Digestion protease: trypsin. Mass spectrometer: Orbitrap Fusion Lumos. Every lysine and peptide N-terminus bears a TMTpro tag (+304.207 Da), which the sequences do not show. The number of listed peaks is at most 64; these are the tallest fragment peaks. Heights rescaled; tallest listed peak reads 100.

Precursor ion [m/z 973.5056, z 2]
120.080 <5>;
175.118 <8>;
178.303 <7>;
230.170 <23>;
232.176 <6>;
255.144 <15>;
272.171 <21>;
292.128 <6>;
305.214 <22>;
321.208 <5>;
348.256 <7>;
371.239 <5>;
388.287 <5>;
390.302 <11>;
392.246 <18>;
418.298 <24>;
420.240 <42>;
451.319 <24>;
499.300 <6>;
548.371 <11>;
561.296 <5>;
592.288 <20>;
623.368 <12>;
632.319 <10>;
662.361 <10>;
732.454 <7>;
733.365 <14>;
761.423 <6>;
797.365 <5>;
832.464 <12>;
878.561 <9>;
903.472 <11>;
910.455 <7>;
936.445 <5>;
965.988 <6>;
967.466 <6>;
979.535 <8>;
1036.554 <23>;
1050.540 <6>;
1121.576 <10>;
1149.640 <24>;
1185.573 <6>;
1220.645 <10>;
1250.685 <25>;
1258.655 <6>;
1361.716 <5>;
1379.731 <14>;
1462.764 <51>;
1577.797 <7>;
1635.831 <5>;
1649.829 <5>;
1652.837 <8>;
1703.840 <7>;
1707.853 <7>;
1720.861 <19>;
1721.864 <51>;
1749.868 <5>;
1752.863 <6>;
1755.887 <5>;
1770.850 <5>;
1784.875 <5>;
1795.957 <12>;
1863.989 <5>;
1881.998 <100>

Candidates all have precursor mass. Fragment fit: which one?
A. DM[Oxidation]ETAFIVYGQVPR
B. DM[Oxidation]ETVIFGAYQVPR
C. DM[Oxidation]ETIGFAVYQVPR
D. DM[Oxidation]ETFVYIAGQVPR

C.

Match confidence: 99%
Interpreted peaks: y1 175.118 | y2 272.171 | y3 371.239 | y4 499.300 | y5 662.361 | y6 761.423 | y7 832.464 | y8 979.535 | y9 1036.554 | y10 1149.640 | y11 1250.685 | y12 1379.731 | b1 420.240 | b4 797.365 | b5 910.455 | b6 967.466 | b8 1185.573 | y2-NH3 255.144 | y12-H2O 1361.716 | y13-CH4SO 1462.764 | b3-CH4SO 632.319 | b4-CH4SO 733.365 | b6-CH4SO 903.472 | b7-CH4SO 1050.540 | b8-CH4SO 1121.576 | b9-CH4SO 1220.645 | a1 392.246 | imm F 120.080 | intact tag 305.214